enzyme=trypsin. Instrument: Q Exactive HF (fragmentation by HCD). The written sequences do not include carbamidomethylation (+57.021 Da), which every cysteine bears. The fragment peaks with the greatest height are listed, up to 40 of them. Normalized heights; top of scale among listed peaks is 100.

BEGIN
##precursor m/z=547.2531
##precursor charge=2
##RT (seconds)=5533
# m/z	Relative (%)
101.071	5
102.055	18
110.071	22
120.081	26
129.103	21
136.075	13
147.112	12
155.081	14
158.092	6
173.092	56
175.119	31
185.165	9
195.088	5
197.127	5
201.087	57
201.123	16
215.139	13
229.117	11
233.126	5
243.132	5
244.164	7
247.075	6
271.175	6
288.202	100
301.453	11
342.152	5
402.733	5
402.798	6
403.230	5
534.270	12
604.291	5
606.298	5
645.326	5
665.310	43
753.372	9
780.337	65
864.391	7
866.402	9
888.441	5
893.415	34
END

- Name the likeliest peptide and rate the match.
  AEIDMMDIR, 0.99

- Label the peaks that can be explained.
  288.20: y2, 780.34: y6, 201.09: b2, 173.09: a2, 665.31: y5, 893.42: y7, 175.12: y1, 102.06: imm. E, 201.12: ID-CO internal, 215.14: EI-CO internal, 534.27: y4, 229.12: ID internal, 271.18: y2-NH3, 158.09: y1-NH3, 247.08: DM internal, 403.23: y3, 243.13: EI internal

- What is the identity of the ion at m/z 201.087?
  That's b2 at m/z 201.087, in other words the first 2 residues (AE), charge 1+.

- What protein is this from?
  Annexin A4 (ANXA4, P08132), residues 276 to 284 (not unique: other genes encoding it, 3).

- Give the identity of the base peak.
  The peak at m/z 288.202 is the ion y2, which here means the last 2 residues (IR), charge 1+.

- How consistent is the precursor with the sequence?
  That is an error of -2.5 ppm, since the calculated m/z is 547.2545.